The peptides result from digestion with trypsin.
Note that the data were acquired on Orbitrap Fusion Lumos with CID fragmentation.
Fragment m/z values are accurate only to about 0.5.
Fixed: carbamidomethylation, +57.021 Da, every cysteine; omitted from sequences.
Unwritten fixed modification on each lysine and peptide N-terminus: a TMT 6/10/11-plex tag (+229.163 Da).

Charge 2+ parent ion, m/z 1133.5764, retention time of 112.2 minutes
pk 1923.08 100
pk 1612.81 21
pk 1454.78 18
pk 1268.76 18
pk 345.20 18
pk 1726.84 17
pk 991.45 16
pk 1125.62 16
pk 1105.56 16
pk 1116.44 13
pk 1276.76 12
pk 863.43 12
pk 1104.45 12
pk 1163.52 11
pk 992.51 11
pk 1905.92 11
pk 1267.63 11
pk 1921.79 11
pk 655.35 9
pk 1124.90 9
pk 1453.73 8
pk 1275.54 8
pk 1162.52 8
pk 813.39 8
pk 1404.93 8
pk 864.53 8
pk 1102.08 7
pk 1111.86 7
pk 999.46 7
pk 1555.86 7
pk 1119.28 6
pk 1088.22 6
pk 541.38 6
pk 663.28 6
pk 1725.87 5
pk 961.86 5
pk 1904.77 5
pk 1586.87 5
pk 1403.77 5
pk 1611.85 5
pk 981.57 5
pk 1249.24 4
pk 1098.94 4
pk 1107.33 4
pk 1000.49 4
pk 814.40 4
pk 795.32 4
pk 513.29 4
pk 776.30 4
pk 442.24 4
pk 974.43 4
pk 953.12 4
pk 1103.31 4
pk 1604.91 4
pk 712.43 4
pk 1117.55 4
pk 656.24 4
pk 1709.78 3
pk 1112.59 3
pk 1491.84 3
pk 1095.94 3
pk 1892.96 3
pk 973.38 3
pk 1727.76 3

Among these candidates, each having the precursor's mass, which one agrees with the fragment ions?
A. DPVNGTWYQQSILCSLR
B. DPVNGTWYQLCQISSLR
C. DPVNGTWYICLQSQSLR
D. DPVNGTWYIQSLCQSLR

D, peptide DPVNGTWYIQSLCQSLR.

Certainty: high, 99%
What each peak is:
345.20	b_1
442.24	b_2
513.29	a_3
541.38	b_3
655.35	b_4
656.24	b_4+i
663.28	y_5
712.43	b_5
776.30	y_6
795.32	b_6-18
813.39	b_6
814.40	b_6+i
863.43	y_7
864.53	y_7+i
973.38	y_8-18
974.43	y_8-17
981.57	b_7-18
991.45	y_8
992.51	y_8+i
999.46	b_7
1000.49	b_7+i
1104.45	y_9
1162.52	b_8
1267.63	y_10
1275.54	b_9
1403.77	b_10
1453.73	y_11
1586.87	b_12-17
1611.85	y_13
1725.87	y_14
1921.79	y_16